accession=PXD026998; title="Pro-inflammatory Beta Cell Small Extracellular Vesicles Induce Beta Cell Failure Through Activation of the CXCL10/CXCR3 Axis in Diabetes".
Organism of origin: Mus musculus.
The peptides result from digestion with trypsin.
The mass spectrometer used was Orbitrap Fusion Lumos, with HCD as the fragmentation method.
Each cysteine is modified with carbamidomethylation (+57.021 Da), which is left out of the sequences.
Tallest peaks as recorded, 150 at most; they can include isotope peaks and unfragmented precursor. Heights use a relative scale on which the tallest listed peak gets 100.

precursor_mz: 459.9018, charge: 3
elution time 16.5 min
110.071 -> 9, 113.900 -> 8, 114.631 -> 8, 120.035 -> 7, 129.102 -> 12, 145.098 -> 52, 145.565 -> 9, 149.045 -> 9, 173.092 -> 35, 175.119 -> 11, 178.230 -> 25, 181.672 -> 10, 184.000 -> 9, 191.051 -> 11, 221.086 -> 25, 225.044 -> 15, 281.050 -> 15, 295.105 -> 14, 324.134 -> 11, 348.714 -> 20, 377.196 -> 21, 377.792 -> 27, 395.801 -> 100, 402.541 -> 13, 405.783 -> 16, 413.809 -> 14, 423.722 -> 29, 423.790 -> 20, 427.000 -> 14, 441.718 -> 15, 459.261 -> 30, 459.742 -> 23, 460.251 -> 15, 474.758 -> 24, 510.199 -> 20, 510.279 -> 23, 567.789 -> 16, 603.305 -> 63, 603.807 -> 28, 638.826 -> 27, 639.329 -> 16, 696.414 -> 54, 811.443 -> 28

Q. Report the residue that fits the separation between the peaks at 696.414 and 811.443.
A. Between the peaks lies a gap of 115.029, matching aspartate (D), for which the residue mass is 115.027.

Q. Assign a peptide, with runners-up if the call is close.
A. TAADAHDPARPGAK
Posterior probability: 99%

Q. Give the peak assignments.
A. H immonium 110.071 | y1-18 129.102 | a2 145.098 | b2 173.092 | y7(2+) 348.714 | y12(3+) 402.541 | y9(2+) 474.758 | y10(2+) 510.279 | y11(2+) 567.789 | y12(2+) 603.305 | y12(2+) 13C 603.807 | y13(2+) 638.826 | y13(2+) 13C 639.329 | y7 696.414 | y8 811.443